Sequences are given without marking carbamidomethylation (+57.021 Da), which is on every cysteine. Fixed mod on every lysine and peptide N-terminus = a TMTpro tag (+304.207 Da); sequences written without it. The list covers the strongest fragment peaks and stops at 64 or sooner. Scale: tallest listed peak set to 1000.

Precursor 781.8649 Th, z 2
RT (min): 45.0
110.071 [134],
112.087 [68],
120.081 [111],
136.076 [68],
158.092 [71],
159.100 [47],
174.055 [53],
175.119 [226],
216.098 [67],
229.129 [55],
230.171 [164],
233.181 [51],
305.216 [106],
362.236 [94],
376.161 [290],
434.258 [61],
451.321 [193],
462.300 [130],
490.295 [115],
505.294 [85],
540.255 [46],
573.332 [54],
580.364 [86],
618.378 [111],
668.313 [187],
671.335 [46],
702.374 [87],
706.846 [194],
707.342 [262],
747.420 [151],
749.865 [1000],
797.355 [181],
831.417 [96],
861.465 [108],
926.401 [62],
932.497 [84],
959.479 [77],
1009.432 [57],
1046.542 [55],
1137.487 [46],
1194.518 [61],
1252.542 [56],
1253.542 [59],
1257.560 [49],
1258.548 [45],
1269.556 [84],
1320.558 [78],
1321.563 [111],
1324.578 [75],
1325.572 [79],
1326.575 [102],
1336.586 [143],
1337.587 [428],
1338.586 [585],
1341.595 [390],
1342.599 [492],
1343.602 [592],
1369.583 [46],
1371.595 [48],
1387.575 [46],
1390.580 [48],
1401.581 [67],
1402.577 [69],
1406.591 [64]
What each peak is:
175.12	y1 +R
540.26	y3 +FW(diox)
668.31	y4 +Q
797.36	y5 +E
926.40	y6 +E
362.24	b1 +G
490.30	b2 +Q
158.09	y1-NH3
376.16	y2-NH3
1009.43	y7-CH4SO
1137.49	y8-CH4SO
573.33	b3-CH4SO
702.37	b4-CH4SO
831.42	b5-CH4SO
959.48	b6-CH4SO
1371.60	b8-NH3
462.30	a2
749.87	parent-CH4SO++
112.09	imm. R-NH3
120.08	imm. F
305.22	intact tag
Candidate peptides:
#1 GQM(ox)EEQFW(diox)R (prob. 90%)
Modified residues: oxidation on M3 and dioxidation on W8 | Molecular formula: C61[13C]7H100N16[15N]2O22S | Calculated monoisotopic mass: 1561.7156 Da | Mass error: -0.2 ppm | Share of listed intensity explained: 35% | Bond coverage: 7 of 8 | From protein: WD repeat and HMG-box DNA-binding protein 1 (WDHD1, O75717) | Residues: 723-731 | Organism: Homo sapiens | Residues the ladder does not order: F7-W8

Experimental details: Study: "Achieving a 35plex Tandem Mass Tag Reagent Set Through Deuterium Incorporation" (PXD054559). The analysed material came from Homo sapiens. Experimental condition: material: cells. For digestion, trypsin was used. Fragmentation type: HCD.